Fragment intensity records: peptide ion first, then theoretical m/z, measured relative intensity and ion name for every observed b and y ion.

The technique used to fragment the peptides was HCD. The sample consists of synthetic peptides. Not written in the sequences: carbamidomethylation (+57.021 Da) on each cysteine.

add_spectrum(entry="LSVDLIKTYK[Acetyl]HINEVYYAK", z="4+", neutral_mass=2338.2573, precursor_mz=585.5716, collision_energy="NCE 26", peakList=[(742.732, 100, "y18+++"), (713.721, 58, "y17+++"), (680.698, 19, "y16+++"), (201.123, 10, "b2"), (785.899, 9, "y12++"), (849.946, 9, "y13++"), (642.356, 8, "y15+++"), (1020.544, 6, "y16++"), (886.430, 5, "y7"), (147.113, 4, "y1"), (906.488, 4, "y14++"), (708.045, 3, "b17+++"), (999.515, 3, "y8"), (415.219, 2, "b4"), (528.303, 2, "b5"), (544.277, 2, "y4"), (566.966, 2, "y13+++"), (568.790, 2, "y9++"), (643.345, 2, "y5"), (670.882, 2, "b11++"), (963.030, 2, "y15++"), (566.314, 1, "b14+++"), (735.375, 1, "y11++"), (1136.573, 1, "y9")])

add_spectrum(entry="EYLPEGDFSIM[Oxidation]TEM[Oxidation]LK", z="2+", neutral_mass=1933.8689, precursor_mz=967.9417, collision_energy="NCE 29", peakList=[(765.347, 100, "y13++"), (293.113, 51, "b2"), (1529.686, 34, "y13"), (1303.591, 20, "y11"), (821.889, 18, "y14++"), (984.474, 13, "y8"), (784.358, 12, "y6"), (1131.542, 11, "y9"), (637.323, 7, "y5"), (1432.633, 7, "y12"), (897.442, 5, "y7"), (406.197, 4, "b3"), (407.232, 4, "y3"), (1246.569, 4, "y10"), (147.113, 3, "y1"), (260.197, 3, "y2"), (536.275, 2, "y4")])

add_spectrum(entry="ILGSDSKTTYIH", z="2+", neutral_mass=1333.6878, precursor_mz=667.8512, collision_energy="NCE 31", peakList=[(156.077, 100, "y1"), (611.309, 39, "y11++"), (554.767, 33, "y10++"), (1108.527, 32, "y10"), (227.175, 17, "b2"), (1179.626, 13, "b11"), (964.473, 11, "y8"), (269.161, 9, "y2"), (634.320, 9, "y5"), (1066.542, 9, "b10"), (849.446, 6, "y7"), (284.197, 4, "b3"), (432.224, 4, "y3"), (526.256, 4, "y9++"), (762.414, 4, "y6"), (903.478, 4, "b9"), (1051.505, 4, "y9"), (1221.611, 4, "y11"), (802.430, 3, "b8"), (425.227, 2, "y7++")])